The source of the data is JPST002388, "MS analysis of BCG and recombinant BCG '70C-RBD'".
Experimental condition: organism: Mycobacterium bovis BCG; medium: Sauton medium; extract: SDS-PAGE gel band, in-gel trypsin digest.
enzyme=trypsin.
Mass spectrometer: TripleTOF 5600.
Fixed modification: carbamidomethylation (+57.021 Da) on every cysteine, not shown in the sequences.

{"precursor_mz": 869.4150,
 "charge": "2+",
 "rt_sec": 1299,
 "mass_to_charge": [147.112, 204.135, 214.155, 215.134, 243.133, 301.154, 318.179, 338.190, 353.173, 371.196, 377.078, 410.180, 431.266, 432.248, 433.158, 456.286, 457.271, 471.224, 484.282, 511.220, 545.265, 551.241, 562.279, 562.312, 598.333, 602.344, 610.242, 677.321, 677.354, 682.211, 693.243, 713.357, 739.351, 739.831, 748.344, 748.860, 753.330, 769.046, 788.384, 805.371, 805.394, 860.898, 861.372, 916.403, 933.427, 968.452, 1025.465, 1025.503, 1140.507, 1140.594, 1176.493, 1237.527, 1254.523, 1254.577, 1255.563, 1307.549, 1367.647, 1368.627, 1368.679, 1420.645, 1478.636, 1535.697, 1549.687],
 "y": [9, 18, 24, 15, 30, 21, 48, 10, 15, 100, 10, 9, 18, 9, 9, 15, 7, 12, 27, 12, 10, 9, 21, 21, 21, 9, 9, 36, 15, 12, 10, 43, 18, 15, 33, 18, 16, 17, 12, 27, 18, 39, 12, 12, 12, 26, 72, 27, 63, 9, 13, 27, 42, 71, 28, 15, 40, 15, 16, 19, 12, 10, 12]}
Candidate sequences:
* LEQINDGYQDMLNGK (0.99)
Elemental formula: C73H116N20O27S | Theoretical neutral mass: 1736.8039 Da | Precursor error: +6.6 ppm | Explained intensity: 64% | Bonds covered: 13 of 14 | Precursor neutral mass: 1736.815 Da
Fragment matches: 371.196 is b3+; 1025.465 is y9+; 1140.507 is y10+; 318.179 is y3+; 713.357 is b6+; 1254.523 is y11+; 1367.647 is y12+; 860.898 is precursor-NH3++; 677.321 is y6+; 748.344 is y13++; 243.133 is b2+; 484.282 is b4+; 1237.527 is y11-NH3+; 968.452 is y8+; 301.154 is y3-NH3+; 562.312 is y5+; 1420.645 is b12+; 739.351 is y13-H2O++; 204.135 is y2+; 431.266 is y4+; 805.394 is y7+; 753.330 is b7-NH3+; 456.286 is a4+; 739.831 is y13-NH3++; 1307.549 is b11+; 1176.493 is b10+; 471.224 is internal QIND; 916.403 is b8-NH3+; 933.427 is b8+; 1478.636 is y13-NH3+; 545.265 is y5-NH3+; 147.112 is y1+